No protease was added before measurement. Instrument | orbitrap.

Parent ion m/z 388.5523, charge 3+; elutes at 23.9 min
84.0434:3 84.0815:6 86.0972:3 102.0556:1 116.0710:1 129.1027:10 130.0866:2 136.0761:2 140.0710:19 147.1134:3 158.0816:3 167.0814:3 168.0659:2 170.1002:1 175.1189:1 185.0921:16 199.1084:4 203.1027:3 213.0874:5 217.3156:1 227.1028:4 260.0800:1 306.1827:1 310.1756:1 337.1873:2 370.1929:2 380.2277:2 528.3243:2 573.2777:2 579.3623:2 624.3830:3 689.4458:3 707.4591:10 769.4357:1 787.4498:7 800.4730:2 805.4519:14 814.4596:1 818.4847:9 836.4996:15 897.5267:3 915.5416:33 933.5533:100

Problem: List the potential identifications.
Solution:
1. ETPEIRKYK [99%]

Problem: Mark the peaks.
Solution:
E-H2O immonium 84.04
K-NH3 immonium 84.08
L/I immonium 86.10
a1 102.06
y1-H2O 129.10
y1-NH3 130.09
Y immonium 136.08
y1 147.11
internal-TP 199.11
a2 203.10
b2-H2O 213.09
internal-PE 227.10
y2 310.18
internal-PEIRK 624.38
y5 707.46
internal-PEIRKY 787.45
y6-H2O 818.48
y6 836.50
y7-H2O 915.54
y7 933.55

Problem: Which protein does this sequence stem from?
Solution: Misshapen-like kinase 1 (MINK1, Q8N4C8), residues 1007 to 1015.

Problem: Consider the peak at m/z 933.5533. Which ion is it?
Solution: The ion at m/z 933.5533 is y7, corresponding to the last 7 residues (PEIRKYK), charge 1+.

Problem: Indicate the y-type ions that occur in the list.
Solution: y1, y2, y5, y6 and y7.